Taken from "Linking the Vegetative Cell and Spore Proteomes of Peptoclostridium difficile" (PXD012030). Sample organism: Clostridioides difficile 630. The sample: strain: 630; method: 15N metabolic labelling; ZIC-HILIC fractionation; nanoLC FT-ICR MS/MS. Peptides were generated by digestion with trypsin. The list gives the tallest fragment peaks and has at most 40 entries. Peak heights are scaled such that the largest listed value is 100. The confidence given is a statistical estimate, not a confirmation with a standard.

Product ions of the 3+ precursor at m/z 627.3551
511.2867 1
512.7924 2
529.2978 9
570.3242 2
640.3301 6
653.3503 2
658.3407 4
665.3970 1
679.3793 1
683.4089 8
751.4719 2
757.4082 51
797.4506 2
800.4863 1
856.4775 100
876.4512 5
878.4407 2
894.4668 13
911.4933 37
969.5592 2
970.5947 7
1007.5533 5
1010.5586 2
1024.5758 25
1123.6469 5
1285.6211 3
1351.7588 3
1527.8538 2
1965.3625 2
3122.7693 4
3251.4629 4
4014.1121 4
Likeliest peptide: KAQELINNIVVEPEVGK
Confidence: 0.99
Chemical formula: C83H142N22O27 | Theoretical neutral mass: 1879.0415 Da | Explained intensity: 87% | Cleavages seen: 8 of 16 | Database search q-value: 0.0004 | Organism: Clostridioides difficile | Observed mass: 1879.043 Da | Residues the ladder does not order: K1-L5, P13-K17
Peaks accounted for:
| m/z | ion |
|---|---|
| 511.2867 | y5-H2O |
| 512.7924 | b9 2+ |
| 529.2978 | y5 |
| 570.3242 | b5 |
| 640.3301 | y6-H2O |
| 658.3407 | y6 |
| 665.3970 | b6-H2O |
| 683.4089 | b6 |
| 757.4082 | y7 |
| 797.4506 | b7 |
| 856.4775 | y8 |
| 894.4668 | b8-NH3 |
| 911.4933 | b8 |
| 969.5592 | y9 |
| 1007.5533 | b9-NH3 |
| 1024.5758 | b9 |
| 1123.6469 | b10 |
| 1351.7588 | b12 |